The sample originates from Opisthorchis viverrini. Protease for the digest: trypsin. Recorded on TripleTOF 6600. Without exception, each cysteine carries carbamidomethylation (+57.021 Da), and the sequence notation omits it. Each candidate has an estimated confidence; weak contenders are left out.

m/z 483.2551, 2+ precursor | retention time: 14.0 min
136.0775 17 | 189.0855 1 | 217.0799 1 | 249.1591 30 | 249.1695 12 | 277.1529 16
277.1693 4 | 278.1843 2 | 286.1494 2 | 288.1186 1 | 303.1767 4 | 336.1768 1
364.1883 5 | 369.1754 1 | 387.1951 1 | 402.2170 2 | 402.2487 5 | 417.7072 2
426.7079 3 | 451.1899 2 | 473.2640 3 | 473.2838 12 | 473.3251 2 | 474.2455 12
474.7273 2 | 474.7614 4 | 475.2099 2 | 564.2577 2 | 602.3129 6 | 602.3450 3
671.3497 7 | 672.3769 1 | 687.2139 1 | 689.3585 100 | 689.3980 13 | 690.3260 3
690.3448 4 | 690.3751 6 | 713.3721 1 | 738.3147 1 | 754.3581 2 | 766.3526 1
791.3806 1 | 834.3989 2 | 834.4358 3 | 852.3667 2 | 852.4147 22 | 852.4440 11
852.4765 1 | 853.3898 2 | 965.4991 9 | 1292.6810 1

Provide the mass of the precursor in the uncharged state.
964.496 Da, i.e. (m/z − 1.00728) × 2.

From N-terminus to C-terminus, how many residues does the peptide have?
8 residues in total.

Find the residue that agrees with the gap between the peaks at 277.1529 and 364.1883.
The interval measures 87.0354 and matches serine (S), residue mass 87.0320.

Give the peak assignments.
303.1767	y2
402.2487	y3
473.2838	y4
689.3585	y6
852.4147	y7
426.7079	y7(2+)
277.1529	b2
364.1883	b3
564.2577	b5
791.3806	b7
286.1494	y2-NH3
671.3497	y6-H2O
336.1768	y6-H2O(2+)
834.3989	y7-H2O
417.7072	y7-H2O(2+)
475.2099	b4-H2O
249.1591	a2
474.2455	p-H2O(2+)
965.4991	p
189.0855	int(SE-CO)
217.0799	int(SE)
288.1186	int(SEA)
136.0775	Y immonium

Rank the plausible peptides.
IYSEAVQR
Estimated confidence: near certain

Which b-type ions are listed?
b2, b3, b5 and b7.

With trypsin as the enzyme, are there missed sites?
Missed cleavages: none.